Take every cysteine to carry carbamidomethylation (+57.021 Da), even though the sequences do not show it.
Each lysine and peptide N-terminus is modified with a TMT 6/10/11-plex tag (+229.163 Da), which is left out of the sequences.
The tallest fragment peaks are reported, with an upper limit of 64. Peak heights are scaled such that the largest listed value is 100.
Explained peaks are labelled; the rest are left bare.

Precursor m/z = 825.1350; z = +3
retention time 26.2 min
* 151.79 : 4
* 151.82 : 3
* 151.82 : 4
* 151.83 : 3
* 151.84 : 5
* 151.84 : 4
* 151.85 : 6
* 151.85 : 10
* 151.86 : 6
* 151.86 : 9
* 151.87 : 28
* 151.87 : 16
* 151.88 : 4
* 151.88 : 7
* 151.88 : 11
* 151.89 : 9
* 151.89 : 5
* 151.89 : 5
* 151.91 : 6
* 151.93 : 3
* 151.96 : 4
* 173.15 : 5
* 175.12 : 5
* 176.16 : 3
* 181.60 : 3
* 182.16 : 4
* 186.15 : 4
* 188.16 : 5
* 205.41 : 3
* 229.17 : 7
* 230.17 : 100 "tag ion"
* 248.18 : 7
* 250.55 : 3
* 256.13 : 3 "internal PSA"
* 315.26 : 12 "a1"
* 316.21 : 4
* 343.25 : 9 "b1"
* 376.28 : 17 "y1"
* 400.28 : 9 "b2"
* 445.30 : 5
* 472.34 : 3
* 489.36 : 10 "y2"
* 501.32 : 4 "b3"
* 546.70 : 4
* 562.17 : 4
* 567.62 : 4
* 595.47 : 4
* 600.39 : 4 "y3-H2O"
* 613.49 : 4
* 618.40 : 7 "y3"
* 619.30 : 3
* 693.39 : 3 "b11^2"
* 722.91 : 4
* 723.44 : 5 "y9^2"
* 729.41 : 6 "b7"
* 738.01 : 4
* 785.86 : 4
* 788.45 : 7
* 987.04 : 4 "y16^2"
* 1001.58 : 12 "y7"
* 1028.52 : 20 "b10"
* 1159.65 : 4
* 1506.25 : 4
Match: LGTGGGGSPDKSPSAQELK, 0.99
Cleavages seen: 10 of 18
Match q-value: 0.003
Protein match: E3 ubiquitin-protein ligase CHIP (Stub1, A6HD62)
Protein positions: 13-31
Organism: Rattus norvegicus
Neutral mass: 2472.383 Da
Residues the ladder does not order: S8-D10, P13-Q16

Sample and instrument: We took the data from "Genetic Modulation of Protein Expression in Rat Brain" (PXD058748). Species sampled: Rattus norvegicus. Sample conditions: material: whole brain. Proteolytic enzyme: trypsin. The instrument was Orbitrap Fusion, and the fragmentation method was HCD.